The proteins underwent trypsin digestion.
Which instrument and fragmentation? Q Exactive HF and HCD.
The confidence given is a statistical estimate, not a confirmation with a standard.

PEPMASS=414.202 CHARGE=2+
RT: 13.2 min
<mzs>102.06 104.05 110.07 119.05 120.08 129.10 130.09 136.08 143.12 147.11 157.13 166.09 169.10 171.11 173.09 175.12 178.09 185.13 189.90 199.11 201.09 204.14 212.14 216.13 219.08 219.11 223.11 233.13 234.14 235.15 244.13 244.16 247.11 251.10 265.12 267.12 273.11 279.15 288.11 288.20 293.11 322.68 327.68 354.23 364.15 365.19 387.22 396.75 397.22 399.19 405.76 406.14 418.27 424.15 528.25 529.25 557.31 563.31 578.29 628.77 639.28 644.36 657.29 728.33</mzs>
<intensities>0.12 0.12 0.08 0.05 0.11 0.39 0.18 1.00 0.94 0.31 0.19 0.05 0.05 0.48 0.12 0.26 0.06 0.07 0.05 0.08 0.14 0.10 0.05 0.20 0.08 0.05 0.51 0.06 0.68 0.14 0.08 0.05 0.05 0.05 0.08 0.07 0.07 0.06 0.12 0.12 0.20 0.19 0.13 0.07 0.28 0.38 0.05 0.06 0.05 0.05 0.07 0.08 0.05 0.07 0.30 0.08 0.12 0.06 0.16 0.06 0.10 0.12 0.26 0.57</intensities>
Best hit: VAEYMSK (almost certain)
Mods: none; Formula: C36H58N8O12S; Explained intensity: 64%; Cleavages seen: 6 of 6; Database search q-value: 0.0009; Neutral mass: 826.389 Da; Residues whose order the peaks leave open: none
Fragment ions:
m/z 147.11: y1
m/z 234.14: y2
m/z 365.19: y3
m/z 528.25: y4
m/z 657.29: y5
m/z 728.33: y6
m/z 171.11: b2
m/z 129.10: y1-H2O
m/z 130.09: y1-NH3
m/z 216.13: y2-H2O
m/z 639.28: y5-H2O
m/z 143.12: a2
m/z 173.09: internal AE-CO
m/z 201.09: internal AE
m/z 219.08: internal MS
m/z 265.12: internal EY-CO
m/z 293.11: internal EY
m/z 364.15: internal AEY
m/z 406.14: internal EYM-H2O
m/z 424.15: internal EYM
m/z 102.06: Imm-E
m/z 104.05: Imm-M
m/z 136.08: Imm-Y